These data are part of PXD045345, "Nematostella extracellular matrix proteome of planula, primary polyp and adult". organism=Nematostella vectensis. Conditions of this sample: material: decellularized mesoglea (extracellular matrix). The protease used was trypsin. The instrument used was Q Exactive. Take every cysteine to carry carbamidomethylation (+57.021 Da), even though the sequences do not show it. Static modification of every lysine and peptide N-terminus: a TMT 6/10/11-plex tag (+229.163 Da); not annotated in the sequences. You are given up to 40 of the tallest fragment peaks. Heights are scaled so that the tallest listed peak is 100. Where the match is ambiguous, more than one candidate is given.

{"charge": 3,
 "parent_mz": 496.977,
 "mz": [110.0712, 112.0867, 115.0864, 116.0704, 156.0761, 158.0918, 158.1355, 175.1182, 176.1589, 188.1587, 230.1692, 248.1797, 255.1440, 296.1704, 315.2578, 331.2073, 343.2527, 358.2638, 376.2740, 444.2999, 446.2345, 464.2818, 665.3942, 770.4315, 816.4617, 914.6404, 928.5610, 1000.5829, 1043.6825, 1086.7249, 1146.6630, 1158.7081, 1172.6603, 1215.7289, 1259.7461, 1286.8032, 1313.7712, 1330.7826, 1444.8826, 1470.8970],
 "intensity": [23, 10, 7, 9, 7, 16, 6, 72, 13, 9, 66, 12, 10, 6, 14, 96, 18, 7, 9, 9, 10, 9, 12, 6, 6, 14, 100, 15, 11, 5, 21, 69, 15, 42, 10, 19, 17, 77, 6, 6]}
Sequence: ITLKEDGVR
Certainty: almost certain
Molecular formula: C60[13C]8H119N15[15N]2O19
Monoisotopic mass: 1487.9077 Da
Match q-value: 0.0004
Source protein: Phosphate carrier protein, mitochondrial (NEMVEDRAFT_v1g194342, A7SWV8)
Protein positions: 99-107
Observed mass: 1487.909 Da
Order taken from the database: L3-K4
Fragment assignments: 112.0867 immonium R-NH3 | 158.0918 y1-NH3+ | 175.1182 y1+ | 230.1692 tag ion | 315.2578 a1+ | 331.2073 y3+ | 343.2527 b1+ | 444.2999 b2+ | 446.2345 y4+ | 914.6404 b4+ | 1043.6825 b5+ | 1146.6630 y8+ | 1158.7081 b6+ | 1215.7289 b7+